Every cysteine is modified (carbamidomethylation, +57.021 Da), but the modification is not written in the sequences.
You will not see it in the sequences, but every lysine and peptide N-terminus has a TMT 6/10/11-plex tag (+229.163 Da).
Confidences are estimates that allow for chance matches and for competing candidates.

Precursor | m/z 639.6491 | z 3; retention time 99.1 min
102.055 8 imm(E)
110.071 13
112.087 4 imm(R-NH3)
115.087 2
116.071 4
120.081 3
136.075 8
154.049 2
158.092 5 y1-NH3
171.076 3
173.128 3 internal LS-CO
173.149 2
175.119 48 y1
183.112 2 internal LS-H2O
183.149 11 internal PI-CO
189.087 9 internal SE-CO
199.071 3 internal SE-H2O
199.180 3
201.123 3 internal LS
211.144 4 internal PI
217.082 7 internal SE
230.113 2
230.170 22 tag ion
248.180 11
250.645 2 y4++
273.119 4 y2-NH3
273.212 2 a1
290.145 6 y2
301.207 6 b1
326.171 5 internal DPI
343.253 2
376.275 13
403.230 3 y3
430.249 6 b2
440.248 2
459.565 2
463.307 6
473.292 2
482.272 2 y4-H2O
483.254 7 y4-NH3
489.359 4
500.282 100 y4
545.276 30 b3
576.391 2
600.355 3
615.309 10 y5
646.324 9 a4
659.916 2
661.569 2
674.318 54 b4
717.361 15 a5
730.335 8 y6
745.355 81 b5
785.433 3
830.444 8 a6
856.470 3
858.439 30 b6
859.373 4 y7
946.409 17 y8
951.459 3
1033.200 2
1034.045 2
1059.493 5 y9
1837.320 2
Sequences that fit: {"AEDEALLSEDDPIDR": 0.99}
PTMs: only the fixed ones; Theoretical neutral mass: 1915.9214 Da; Precursor mass error: +2.1 ppm; Share of listed intensity explained: 83%; Backbone bonds with an ion: 14 of 14; Order not fixed by the main ion series: none
Likely interfering peptide: LAGEGQAIDGAELSK, charge 3, m/z 639.69; its peaks: y1 = 376.275, y2 = 463.307, y3 = 576.391, b4 = 600.355, b6 = 785.433, b7 = 856.470

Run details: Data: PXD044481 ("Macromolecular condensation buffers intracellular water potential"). Sample source (organism): Mus musculus. Conditions of this sample: material: primary lung fibroblasts; tmt channels: control, hypoosmotic, hyperosmotic, low temperature, high temperature (duplicates) mixed in one run. The peptides come from proteins digested with trypsin. Precursors were fragmented using HCD; instrument: Q Exactive.